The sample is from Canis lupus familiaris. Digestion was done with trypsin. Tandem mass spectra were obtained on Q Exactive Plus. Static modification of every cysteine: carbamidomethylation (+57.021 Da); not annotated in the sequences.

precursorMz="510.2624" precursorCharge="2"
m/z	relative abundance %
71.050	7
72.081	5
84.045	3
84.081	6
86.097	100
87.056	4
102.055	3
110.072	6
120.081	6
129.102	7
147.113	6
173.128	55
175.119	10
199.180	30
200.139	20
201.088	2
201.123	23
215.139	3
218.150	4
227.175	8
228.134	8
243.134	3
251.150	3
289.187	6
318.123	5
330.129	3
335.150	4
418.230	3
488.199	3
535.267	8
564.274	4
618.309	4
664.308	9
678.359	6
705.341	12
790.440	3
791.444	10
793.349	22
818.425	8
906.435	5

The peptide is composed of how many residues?
The peptide has 8 residues.

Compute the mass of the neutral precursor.
Neutral mass: 1018.510 Da; formula: (m/z − 1.00728) × 2.

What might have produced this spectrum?
* LLEESICR (99%)

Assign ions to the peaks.
imm(E-18) (84.045); imm(L/I) (86.097); imm(E) (102.055); SI-28 internal (173.128); y1 (175.119); a2 (199.180); SI internal (201.123); LE-28 internal (215.139); b2 (227.175); LE internal (243.134); y2-17 (318.123); y2 (335.150); y4 (535.267); y5 (664.308); y6 (793.349); y7 (906.435)

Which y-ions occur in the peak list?
y1, y2, y4, y5, y6 and y7.